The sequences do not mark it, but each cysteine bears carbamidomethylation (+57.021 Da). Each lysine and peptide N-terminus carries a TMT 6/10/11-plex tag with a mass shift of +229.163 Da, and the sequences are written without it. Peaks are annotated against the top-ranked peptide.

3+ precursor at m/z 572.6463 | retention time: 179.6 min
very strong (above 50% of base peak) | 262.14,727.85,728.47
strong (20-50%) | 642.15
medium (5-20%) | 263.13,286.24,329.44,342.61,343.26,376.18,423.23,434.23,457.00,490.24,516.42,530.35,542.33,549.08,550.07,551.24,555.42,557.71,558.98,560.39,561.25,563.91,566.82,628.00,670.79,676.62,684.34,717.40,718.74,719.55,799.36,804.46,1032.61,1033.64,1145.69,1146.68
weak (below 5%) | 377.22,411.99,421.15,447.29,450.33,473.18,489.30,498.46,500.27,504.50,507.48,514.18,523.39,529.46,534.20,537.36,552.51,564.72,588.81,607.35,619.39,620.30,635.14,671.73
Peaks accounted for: y2 (262.14), y4 (434.23), y6 (684.34), y7 (799.36), y8²⁺ (457.00), y9²⁺ (500.27), b1 (343.26), b4 (717.40), b5 (804.46), b7 (1032.61), b8 (1145.69), b9²⁺ (642.15), b10²⁺ (670.79), b11²⁺ (727.85), a3 (542.33), precursor-H2O³⁺ (566.82), b7 M+1 (1033.64)
Candidate peptides: {"LNLFSLDLHGDSR": "confident"}
Mods: only the fixed ones | Mass error: -2.0 ppm | Explained intensity: 43% | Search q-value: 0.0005 | Observed mass: 1714.917 Da | Order taken from the database: N2-F4, S12-R13

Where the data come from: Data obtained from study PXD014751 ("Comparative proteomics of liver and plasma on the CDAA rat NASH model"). The sample under study is from Rattus norvegicus. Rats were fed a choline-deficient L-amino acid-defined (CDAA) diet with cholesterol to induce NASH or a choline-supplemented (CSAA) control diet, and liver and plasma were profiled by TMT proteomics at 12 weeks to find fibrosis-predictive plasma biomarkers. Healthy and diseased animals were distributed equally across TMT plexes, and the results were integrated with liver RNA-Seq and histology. The digesting enzyme was trypsin. How were the spectra acquired? On Orbitrap Fusion Lumos, using CID. Low-resolution MS/MS; allow 0.5 m/z on fragment masses.